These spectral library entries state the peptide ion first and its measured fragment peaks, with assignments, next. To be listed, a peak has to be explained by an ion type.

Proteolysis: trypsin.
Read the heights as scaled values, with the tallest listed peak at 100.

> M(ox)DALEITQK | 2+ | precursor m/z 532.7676
74.061(29%) immonium T
84.045(23%) immonium E-H2O
84.081(97%) immonium K-NH3
86.097(61%) immonium L/I
129.102(88%) y1-H2O
130.086(45%) y1-NH3
147.113(52%) y1
199.071(48%) b2-CH4SO
230.113(27%) internal-TQ
257.162(16%) y2-H2O
258.145(29%) y2-NH3
263.070(88%) b2
270.109(38%) b3-CH4SO
275.172(27%) y2
334.107(100%) b3
376.219(84%) y3
489.303(51%) y4
500.773(16%) precursor-CH4SO(2+)
618.349(68%) y5
731.429(55%) y6
802.466(37%) y7
Certainty: firm

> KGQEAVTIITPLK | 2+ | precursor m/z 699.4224
129.103(90%) y1-H2O
130.086(36%) y1-NH3
147.113(58%) y1
183.150(10%) internal-PL-CO
211.143(10%) internal-PL
260.198(15%) y2
357.249(100%) y3
458.295(34%) y4
690.913(10%) precursor-NH3(2+)
785.514(12%) y7
827.461(17%) b8
940.542(12%) b9
1041.586(35%) b10
1269.743(13%) y12
Certainty: firm